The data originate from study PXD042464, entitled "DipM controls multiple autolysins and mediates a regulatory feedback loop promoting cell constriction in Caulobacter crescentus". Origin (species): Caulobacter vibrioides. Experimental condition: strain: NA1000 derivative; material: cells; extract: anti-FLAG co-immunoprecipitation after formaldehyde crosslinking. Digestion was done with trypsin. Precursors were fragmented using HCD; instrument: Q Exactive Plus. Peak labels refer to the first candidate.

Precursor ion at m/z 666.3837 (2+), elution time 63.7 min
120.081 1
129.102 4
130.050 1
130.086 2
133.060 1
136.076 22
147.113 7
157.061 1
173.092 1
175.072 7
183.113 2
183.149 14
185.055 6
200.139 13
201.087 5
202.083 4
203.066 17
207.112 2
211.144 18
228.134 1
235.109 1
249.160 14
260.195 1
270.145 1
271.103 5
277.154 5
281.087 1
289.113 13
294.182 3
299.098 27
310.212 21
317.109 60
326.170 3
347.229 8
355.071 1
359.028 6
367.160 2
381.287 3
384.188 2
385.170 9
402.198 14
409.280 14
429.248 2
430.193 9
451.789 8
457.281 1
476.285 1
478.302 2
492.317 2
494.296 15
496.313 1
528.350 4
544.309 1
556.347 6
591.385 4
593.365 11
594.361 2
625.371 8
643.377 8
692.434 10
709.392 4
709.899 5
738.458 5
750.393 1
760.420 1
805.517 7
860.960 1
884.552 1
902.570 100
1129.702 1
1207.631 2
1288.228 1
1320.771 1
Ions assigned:
- 147.11: y1
- 260.20: y2
- 347.23: y3
- 494.30: y4
- 593.37: y5
- 692.43: y6
- 805.52: y7
- 902.57: y8
- 451.79: y8++
- 1129.70: y10
- 203.07: b2
- 317.11: b3
- 430.19: b4
- 129.10: y1-H2O
- 130.09: y1-NH3
- 476.29: y4-H2O
- 884.55: y8-H2O
- 556.35: y10-H2O++
- 185.06: b2-H2O
- 299.10: b3-H2O
- 175.07: a2
- 289.11: a3
- 402.20: a4
- 183.15: int IP-CO
- 200.14: int NI-CO
- 202.08: int SN
- 207.11: int FS-CO
- 211.14: int IP
- 228.13: int NI
- 235.11: int FS
- 310.21: int PIV
- 409.28: int PIVV
- 643.38: int PIVVFS
- 120.08: immonium F
Proposed sequence: DSNIPIVVFSIK
Est. probability: 99%
Modifications: none
Molecular formula: C62H102N14O18
Calculated monoisotopic mass: 1330.7497 Da
Precursor mass error: +2.4 ppm
Explained intensity: 76%
Bond coverage: 10 of 11
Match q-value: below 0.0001
Source protein: Uridylate kinase (pyrH, Q9A705)
Location: 211-222
Precursor neutral mass: 1330.753 Da
Order not fixed by the main ion series: D1-S2